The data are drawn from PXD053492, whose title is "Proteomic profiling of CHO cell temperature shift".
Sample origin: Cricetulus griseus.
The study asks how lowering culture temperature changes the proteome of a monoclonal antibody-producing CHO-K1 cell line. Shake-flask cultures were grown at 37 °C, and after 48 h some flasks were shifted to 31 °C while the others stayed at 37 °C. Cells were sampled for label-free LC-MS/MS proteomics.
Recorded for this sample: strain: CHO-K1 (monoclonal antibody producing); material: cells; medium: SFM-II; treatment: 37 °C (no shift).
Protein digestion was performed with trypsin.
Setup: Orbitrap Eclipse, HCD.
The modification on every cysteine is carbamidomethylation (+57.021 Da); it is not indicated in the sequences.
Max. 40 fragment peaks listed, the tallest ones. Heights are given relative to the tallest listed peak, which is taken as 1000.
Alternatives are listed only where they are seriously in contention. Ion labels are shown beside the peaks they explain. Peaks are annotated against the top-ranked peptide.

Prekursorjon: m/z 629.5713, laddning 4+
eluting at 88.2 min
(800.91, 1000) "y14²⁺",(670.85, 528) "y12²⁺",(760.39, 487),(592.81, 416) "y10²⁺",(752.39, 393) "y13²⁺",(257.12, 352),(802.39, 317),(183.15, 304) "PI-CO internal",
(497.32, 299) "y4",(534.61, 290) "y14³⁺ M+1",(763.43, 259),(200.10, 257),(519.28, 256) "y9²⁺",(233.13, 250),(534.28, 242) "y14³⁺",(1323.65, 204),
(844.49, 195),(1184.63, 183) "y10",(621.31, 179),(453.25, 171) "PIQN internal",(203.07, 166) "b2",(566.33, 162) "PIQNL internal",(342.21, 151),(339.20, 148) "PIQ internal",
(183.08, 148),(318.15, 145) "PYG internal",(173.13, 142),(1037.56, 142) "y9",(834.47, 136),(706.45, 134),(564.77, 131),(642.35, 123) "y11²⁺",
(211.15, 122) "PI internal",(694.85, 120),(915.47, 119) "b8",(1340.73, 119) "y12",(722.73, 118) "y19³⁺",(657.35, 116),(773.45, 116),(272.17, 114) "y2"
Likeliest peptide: SDFPIQNLPYGVFSTQSHPKPR 90%
Modified residues: none
Molecular formula: C115H171N31O33
Intensity explained: 60%
Bond coverage: 10 of 21
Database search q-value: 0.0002
Observed mass: 2514.256 Da